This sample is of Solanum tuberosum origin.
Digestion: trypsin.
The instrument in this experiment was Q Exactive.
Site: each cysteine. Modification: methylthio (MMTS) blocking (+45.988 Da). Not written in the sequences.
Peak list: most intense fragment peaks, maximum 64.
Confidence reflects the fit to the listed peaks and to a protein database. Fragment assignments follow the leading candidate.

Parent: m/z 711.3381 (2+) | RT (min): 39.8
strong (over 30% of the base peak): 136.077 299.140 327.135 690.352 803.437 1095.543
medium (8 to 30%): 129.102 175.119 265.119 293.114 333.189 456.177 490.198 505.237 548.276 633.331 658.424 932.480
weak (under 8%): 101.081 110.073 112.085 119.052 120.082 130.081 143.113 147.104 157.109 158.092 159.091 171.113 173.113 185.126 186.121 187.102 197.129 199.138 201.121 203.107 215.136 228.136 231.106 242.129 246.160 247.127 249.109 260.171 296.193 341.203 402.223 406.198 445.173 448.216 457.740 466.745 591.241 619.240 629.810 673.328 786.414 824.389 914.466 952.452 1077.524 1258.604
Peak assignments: 175.119 is y1 | 333.189 is y3 | 448.216 is y4 | 505.237 is y5 | 633.331 is y6 | 690.352 is y7 | 803.437 is y8 | 402.223 is y8 2+ | 932.480 is y9 | 466.745 is y9 2+ | 1095.543 is y10 | 548.276 is y10 2+ | 1258.604 is y11 | 629.810 is y11 2+ | 327.135 is b2 | 490.198 is b3 | 619.240 is b4 | 157.109 is y1-H2O | 158.092 is y1-NH3 | 673.328 is y7-NH3 | 786.414 is y8-NH3 | 914.466 is y9-H2O | 457.740 is y9-H2O 2+ | 1077.524 is y10-H2O | 299.140 is a2 | 591.241 is a4 | 171.113 is int(IG) | 265.119 is int(YE-CO) | 293.114 is int(YE) | 406.198 is int(YEI) | 456.177 is int(YYE) | 136.077 is immonium Y
Assignment: YYYEIGKGDSAR
Est. probability: 99%
PTMs: none | Chemical formula: C64H92N16O21 | Precursor mass error: -0.5 ppm | Explained intensity: 82% | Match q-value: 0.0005 | Order taken from the database: S10-A11